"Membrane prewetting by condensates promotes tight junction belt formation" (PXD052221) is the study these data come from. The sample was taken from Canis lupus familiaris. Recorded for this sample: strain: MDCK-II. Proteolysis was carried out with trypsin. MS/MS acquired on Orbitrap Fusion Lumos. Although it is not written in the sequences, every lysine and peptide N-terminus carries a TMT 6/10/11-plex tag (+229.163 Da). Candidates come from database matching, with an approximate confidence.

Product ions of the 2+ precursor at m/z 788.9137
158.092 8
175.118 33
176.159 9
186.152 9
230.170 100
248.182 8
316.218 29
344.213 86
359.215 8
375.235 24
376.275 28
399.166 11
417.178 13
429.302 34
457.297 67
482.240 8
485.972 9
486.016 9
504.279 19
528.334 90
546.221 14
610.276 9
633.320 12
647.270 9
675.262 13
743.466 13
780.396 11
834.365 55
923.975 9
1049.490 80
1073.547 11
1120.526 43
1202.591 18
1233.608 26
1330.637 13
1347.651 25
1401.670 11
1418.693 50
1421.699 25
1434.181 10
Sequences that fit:
- NLAPTW(diox)EELSR (confidence 0.85)
- other (confidence 0.15)
Formula: C66[13C]4H110N17[15N]O23
Theoretical neutral mass: 1575.8096 Da
Cleavages seen: 7 of 10
Observed mass: 1575.813 Da
Stretches of unproven order: P4-W6, L9-S10
Marked peaks: 158.092 -> y1-NH3; 175.118 -> y1; 230.170 -> cleaved tag; 316.218 -> a1; 344.213 -> b1; 375.235 -> y3; 399.166 -> internal-PTW(diox)-H2O; 417.178 -> internal-PTW(diox); 429.302 -> a2; 457.297 -> b2; 504.279 -> y4; 528.334 -> b3; 546.221 -> internal-PTW(diox)E; 633.320 -> y5; 675.262 -> internal-PTW(diox)EE; 780.396 -> precursor-NH3++; 834.365 -> y6-NH3; 1049.490 -> y8; 1073.547 -> b7; 1120.526 -> y9; 1202.591 -> b8; 1233.608 -> y10